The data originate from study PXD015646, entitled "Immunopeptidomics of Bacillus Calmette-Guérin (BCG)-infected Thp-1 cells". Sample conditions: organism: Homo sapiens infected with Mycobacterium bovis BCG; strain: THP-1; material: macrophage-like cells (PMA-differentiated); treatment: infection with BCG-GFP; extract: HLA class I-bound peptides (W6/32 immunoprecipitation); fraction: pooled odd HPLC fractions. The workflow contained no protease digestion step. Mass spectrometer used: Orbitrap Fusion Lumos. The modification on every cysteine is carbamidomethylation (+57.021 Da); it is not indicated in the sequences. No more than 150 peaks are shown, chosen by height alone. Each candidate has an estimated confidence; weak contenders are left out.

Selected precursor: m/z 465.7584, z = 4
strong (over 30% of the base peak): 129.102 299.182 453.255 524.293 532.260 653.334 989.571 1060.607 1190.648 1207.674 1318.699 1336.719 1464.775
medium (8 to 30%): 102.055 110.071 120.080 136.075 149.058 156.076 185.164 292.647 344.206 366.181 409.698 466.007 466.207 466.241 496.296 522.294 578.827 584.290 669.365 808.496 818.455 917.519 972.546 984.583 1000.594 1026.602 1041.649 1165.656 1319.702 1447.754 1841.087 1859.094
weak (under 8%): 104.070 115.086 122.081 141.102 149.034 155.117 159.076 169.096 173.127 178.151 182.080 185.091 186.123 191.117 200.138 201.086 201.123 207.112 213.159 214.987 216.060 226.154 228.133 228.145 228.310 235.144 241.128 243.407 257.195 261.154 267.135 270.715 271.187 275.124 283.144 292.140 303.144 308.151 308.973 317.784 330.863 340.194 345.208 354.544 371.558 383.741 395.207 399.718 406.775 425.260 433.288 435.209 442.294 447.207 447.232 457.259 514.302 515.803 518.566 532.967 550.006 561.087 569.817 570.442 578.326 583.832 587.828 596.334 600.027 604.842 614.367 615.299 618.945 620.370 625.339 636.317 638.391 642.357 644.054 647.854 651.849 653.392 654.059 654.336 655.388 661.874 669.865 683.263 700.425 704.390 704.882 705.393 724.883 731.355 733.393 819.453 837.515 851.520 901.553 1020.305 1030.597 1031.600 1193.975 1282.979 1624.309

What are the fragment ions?
182.08: y1 +Y, 989.57: y7, 1060.61: y8 +A, 1207.67: y9 +F, 1336.72: y10 +E, 1464.78: y12 +GA, 228.15: b2 +RA, 299.18: b3 +A, 453.26: b5 +PG, 524.29: b6 +A, 653.33: b7 +E, 972.55: y7-NH3, 522.29: y8-NH3^2, 1190.65: y9-NH3, 1318.70: y10-H2O, 1447.75: y12-NH3, 271.19: a3, 425.26: a5, 496.30: a6, 625.34: a7, 141.10: int. AP-CO, 169.10: int. AP, 201.09: int. AE, 340.19: int. PNK, 808.50: int. PNKRRR, 102.06: imm. E, 120.08: imm. F, 136.08: imm. Y, 654.34: b7+i, 1319.70: y10-H2O+i

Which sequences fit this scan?
RAAPGAEFAPNKRRRY
Probability correct: 99%

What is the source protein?
Non-POU domain-containing octamer-binding protein (NONO, Q15233, Homo sapiens), residues 456 to 471.

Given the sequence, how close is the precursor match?
The expected m/z is 465.7579, making the error +1.0 ppm.